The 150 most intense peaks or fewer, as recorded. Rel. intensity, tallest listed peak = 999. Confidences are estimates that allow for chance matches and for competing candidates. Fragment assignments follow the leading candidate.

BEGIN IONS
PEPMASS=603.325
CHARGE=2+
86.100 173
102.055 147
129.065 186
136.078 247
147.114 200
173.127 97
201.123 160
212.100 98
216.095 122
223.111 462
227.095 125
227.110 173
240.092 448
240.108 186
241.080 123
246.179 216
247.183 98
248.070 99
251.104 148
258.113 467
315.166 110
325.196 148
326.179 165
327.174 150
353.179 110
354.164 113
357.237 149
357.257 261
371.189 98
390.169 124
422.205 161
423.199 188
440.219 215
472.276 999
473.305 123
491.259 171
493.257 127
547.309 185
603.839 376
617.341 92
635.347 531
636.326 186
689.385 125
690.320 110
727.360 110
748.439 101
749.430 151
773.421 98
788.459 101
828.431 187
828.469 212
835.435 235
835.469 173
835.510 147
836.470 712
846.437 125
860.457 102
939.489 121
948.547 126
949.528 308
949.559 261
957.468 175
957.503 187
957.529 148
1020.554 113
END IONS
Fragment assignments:
147.114 y1 +K
246.179 y2 +V
472.276 y4 +PE
635.347 y5 +Y
748.439 y6 +L
835.469 y7 +S
948.547 y8 +I
258.113 b2 +EQ
371.189 b3 +I
617.341 y5-H2O
241.080 b2-NH3
353.179 b3-H2O
354.164 b3-NH3
440.219 b4-H2O
102.055 a1
390.169 int(YPE)
86.100 imm. L/I
136.078 imm. Y
Putative IDs:
* EQISLYPEVK 99%
PTMs: none; Calculated monoisotopic mass: 1204.6340 Da; Explained intensity: 33%; From protein: NADH dehydrogenase [ubiquinone] 1 alpha subcomplex assembly factor 4 (NDUFAF4, Q9P032); Protein positions: 42-51; Protein's organism: Homo sapiens

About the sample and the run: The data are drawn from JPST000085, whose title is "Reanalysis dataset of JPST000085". In terms of species, the sample is from Homo sapiens. Conditions of this sample: strain: 585A1 induced pluripotent stem cell line; material: cells. The protease used was trypsin. The instrument in this experiment was TripleTOF 5600.